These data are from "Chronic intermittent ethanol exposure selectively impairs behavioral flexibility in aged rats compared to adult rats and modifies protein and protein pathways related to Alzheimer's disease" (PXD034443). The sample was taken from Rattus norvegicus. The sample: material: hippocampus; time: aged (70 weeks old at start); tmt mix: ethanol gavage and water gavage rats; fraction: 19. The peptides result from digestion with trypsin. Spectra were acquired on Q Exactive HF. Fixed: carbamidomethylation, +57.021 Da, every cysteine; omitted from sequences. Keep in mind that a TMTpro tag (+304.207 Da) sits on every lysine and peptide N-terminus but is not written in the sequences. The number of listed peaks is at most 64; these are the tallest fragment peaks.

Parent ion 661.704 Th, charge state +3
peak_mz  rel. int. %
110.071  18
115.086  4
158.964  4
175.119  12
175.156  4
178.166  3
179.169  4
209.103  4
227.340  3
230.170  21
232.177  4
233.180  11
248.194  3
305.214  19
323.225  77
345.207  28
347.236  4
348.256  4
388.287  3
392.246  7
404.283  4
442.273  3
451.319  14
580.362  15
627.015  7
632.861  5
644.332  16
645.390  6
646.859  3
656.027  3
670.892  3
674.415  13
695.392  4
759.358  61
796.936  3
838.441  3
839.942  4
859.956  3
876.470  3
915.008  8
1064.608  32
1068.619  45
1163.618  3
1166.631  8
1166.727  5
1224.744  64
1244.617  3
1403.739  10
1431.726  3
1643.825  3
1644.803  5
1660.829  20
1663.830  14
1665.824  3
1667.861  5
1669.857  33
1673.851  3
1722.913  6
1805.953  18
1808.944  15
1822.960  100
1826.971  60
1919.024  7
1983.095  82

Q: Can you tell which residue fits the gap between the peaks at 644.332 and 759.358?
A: A residue mass of 115.027, that of aspartate (D), matches the observed gap of 115.026.

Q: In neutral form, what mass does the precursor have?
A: (m/z − 1.00728) × 3 = 1982.090 Da.

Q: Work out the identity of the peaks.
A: immonium H at 110.071; intact tag at 305.214; b1 at 392.246; y1 at 451.319; y2 at 580.362; b3 at 644.332; DPK internal at 645.390; parent-NH3+++ at 656.027; y3 at 695.392; b4 at 759.358; y5 at 1224.744; b7 at 1403.739; parent at 1983.095

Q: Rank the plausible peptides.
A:
#1 SHDDPKDEK: 99%